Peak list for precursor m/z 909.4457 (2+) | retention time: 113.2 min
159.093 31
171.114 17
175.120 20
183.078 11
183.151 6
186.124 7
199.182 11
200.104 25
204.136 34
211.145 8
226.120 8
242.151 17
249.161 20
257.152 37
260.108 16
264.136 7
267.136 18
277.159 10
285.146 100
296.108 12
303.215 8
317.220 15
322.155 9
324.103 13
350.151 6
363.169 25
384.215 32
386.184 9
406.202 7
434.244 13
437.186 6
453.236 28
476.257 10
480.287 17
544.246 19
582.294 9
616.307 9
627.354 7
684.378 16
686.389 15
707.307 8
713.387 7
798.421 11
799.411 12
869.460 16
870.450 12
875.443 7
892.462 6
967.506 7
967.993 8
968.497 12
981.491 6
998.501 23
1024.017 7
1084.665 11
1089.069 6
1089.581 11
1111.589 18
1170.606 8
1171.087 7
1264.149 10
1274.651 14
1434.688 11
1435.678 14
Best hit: (+42.01)-LEVC(+57.02)YIEANGFYLGK - 85%
PTMs: acetylation on the N-terminus and carbamidomethylation on C4 | Calculated monoisotopic mass: 1816.8706 Da | Mass error: +3.4 ppm | Intensity explained: 53% | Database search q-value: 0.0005
Peak identities: {"b2": 285.146, "a2": 257.152, "y2": 204.136, "b3": 384.215, "y9": 998.501, "internal YI-CO": 249.161, "b4": 544.246, "b2-H2O": 267.136, "y10": 1111.589, "y4": 480.287, "internal LG": 171.114, "y8": 869.460, "internal VC(+57.02)": 260.108, "y6": 684.378, "y3": 317.220, "y11": 1274.651, "internal C(+57.02)Y": 324.103, "internal C(+57.02)Y-CO": 296.108, "y7": 798.421, "y12": 1434.688, "internal YI": 277.159, "b5": 707.307, "internal YIE": 406.202, "y2-H2O": 186.124, "y5": 627.354, "internal C(+57.02)YI": 437.186}

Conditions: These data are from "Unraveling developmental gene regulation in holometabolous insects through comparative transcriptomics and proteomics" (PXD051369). The biological material was derived from Bombyx mori. Experimental condition: material: whole animal; time: egg, freshly laid (white); stage: egg. Enzyme: trypsin. Fragmentation was carried out by HCD, with Orbitrap Exploris 480 as the instrument.